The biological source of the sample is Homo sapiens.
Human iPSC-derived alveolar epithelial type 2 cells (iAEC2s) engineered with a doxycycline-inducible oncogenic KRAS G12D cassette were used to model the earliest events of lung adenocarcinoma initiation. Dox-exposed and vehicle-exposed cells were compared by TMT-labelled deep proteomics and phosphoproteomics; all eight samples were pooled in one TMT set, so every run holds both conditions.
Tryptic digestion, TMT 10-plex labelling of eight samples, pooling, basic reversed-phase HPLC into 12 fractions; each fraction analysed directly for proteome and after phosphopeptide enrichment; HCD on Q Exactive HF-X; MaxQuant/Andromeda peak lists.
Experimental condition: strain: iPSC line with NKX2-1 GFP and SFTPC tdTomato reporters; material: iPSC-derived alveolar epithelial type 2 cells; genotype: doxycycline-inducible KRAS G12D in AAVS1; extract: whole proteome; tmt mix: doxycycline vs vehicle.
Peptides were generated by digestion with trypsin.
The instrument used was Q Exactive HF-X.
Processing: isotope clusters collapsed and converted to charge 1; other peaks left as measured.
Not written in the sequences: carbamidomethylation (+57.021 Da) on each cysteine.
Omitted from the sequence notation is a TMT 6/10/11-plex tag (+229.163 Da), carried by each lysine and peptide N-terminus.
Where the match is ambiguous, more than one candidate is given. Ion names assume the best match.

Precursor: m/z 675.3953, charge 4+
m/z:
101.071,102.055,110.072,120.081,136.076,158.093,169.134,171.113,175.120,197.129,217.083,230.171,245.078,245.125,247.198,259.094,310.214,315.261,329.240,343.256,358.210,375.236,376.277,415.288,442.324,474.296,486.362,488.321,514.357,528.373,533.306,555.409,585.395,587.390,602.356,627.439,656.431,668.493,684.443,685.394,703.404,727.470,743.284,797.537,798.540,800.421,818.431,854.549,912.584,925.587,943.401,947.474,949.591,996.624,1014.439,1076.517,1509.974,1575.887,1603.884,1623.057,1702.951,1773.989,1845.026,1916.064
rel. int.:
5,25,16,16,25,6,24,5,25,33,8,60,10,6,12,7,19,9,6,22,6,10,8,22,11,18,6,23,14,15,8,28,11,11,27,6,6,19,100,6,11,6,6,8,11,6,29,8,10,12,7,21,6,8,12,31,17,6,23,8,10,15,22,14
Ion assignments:
175.120 y1+ +R
375.236 y3+ +IS
488.321 y4+ +I
587.390 y5+ +V
684.443 y6+ +P
854.549 y8+ +AV
925.587 y9+ +A
996.624 y10+ +A
1509.974 y13+ +GKV
1623.057 y14+ +I
343.256 b1+ +I
474.296 b2+ +M
602.356 b3+ +Q
703.404 b4+ +T
818.431 b5+ +D
947.474 b6+ +E
1076.517 b7+ +E
1603.884 b10+ +IGK
1702.951 b11+ +V
1773.989 b12+ +A
1845.026 b13+ +A
1916.064 b14+ +A
158.093 y1-NH3+
245.125 y2-NH3+
358.210 y3-NH3+
685.394 b4-H2O+
800.421 b5-H2O+
315.261 a1+
1575.887 a10+
169.134 internal VP-CO
171.113 internal IG
197.129 internal VP
217.083 internal TD
245.078 internal DE
259.094 internal EE
310.214 internal PVI
415.288 internal GK
514.357 internal GKV
528.373 internal IGK
585.395 internal GKVA
627.439 internal IGKV
101.071 immonium Q
102.055 immonium E
230.171 whole tag
Putative IDs:
#1 IMQTDEEIGKVAAAVPVIISR (prob. 99%)
Modified residues: only the fixed ones; Formula: C114[13C]8H210N28[15N]2O35S; Precursor mass error: +0.6 ppm; Matched intensity: 77%; Protein's organism: Homo sapiens; Measured neutral mass: 2697.552 Da; Order not shown by the fragments: G9-K10, I19-S20